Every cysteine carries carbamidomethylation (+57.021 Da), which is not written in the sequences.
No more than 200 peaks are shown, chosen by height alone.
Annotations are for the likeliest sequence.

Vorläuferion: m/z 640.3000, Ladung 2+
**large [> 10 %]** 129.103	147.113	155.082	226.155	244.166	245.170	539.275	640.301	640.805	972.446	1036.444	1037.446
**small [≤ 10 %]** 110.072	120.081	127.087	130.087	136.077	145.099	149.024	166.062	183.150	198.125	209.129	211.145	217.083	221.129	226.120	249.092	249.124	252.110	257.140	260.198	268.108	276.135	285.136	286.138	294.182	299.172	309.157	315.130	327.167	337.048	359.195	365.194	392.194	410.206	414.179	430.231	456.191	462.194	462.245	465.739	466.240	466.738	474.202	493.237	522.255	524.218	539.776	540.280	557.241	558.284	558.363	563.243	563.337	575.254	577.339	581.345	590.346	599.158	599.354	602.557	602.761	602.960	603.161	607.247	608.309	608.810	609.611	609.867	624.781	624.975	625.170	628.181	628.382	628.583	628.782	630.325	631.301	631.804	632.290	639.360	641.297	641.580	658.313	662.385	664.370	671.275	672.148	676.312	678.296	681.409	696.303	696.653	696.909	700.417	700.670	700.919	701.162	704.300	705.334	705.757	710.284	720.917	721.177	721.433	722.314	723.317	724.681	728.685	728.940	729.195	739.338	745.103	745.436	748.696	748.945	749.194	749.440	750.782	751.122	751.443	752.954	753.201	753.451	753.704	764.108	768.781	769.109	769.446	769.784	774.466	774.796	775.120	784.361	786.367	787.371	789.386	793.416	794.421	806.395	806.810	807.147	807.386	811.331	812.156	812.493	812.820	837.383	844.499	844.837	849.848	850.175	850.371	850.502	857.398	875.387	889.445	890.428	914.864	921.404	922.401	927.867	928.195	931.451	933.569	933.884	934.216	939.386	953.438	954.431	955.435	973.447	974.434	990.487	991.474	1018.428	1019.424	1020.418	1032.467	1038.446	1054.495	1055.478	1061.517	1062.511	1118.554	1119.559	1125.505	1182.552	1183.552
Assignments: 147.113 = y(1), 244.166 = y(2), 359.195 = y(3), 430.231 = y(4), 558.284 = y(5), 806.395 = y(7), 953.438 = y(8), 1054.495 = y(9), 1182.552 = y(11), 155.082 = b(2), 226.120 = b(3), 327.167 = b(4), 474.202 = b(5), 575.254 = b(6), 722.314 = b(7), 850.371 = b(8), 921.404 = b(9), 1036.444 = b(10), 129.103 = y(1)-H2O, 130.087 = y(1)-NH3, 226.155 = y(2)-H2O, 789.386 = y(7)-NH3, 889.445 = y(8)-CH4SO, 990.487 = y(9)-CH4SO, 1118.554 = y(11)-CH4SO, 309.157 = b(4)-H2O, 410.206 = b(5)-CH4SO, 456.191 = b(5)-H2O, 557.241 = b(6)-H2O, 704.300 = b(7)-H2O, 972.446 = b(10)-CH4SO, 1018.428 = b(10)-H2O, 127.087 = a(2), 198.125 = a(3), 299.172 = a(4), 608.309 = precursor-CH4SO^2+, 631.301 = precursor-H2O^2+, 640.301 = precursor^2+, 221.129 = int TF-CO, 249.092 = int TM[+15.9949], 249.124 = int TF, 276.135 = int FQ, 315.130 = int QAD, 524.218 = int M[+15.9949]TFQ, 120.081 = imm F, 245.170 = y(2) M+1, 608.810 = precursor-CH4SO^2+ M+1, 631.804 = precursor-H2O^2+ M+1, 640.805 = precursor^2+ M+1, 723.317 = b(7) M+1, 922.401 = b(9) M+1, 973.447 = b(10)-CH4SO M+1, 1019.424 = b(10)-H2O M+1, 1037.446 = b(10) M+1, 1038.446 = b(10) M+2, 1119.559 = y(11)-CH4SO M+1, 1183.552 = y(11) M+1
Sequences that fit: {"PGATM[+15.9949]TFQADPK": "fairly high"}
PTMs: oxidation on M5
Protein: Meiotic recombination protein DMC1/LIM15 homolog (DMC1, Q14565)
Protein positions: 274-285
Protein's organism: Homo sapiens
Neutral mass: 1278.585 Da
Residues the ladder does not order: none

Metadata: Source species: Homo sapiens. Fragment ions were generated by HCD.